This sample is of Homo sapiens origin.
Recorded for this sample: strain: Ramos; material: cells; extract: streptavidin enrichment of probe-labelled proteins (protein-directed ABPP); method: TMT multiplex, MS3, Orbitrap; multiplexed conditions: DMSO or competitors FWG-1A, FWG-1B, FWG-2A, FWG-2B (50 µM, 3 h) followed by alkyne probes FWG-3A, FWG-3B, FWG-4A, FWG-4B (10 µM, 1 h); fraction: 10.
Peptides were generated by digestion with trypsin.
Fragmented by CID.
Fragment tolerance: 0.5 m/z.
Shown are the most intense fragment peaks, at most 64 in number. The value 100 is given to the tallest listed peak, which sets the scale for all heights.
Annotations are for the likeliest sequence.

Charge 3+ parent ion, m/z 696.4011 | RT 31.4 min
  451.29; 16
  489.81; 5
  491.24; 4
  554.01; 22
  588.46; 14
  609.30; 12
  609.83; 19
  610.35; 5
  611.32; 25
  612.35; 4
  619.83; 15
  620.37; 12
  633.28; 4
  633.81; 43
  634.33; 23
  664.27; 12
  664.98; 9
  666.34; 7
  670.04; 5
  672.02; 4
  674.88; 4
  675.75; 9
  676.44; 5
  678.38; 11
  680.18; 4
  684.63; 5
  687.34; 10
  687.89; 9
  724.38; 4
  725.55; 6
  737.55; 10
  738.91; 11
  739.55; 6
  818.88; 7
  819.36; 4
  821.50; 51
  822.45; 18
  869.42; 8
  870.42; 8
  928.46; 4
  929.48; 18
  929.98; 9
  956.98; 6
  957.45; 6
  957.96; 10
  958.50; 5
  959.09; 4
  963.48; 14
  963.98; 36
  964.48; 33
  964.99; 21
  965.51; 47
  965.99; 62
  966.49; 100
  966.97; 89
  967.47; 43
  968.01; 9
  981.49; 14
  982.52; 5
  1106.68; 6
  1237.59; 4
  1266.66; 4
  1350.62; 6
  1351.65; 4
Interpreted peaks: y1 = 451.29; y2 = 611.32; y3 = 724.38; y4 = 821.50; y5 = 981.49; y5(2+) = 491.24; y9 = 1350.62; y9(2+) = 675.75; b1 = 737.55; b4(2+) = 489.81; b5 = 1106.68; b5(2+) = 554.01; b6 = 1266.66; b6(2+) = 633.81; b8(2+) = 738.91; b9(2+) = 818.88; y2 isotope = 612.35; y4 isotope = 822.45; y5 isotope = 982.52; y9 isotope = 1351.65
Suggested sequence: [+304.2071]-K[+304.2071]GPSQC[+57.0215]PLC[+57.0215]K[+304.2071]
Match probability: 0.99
Not ruled out: -
Chemical formula: C72[13C]21H158N18[15N]6O24S2
Theoretical neutral mass: 2086.1849 Da
Protein's organism: Homo sapiens
Residues whose order the peaks leave open: G2-S4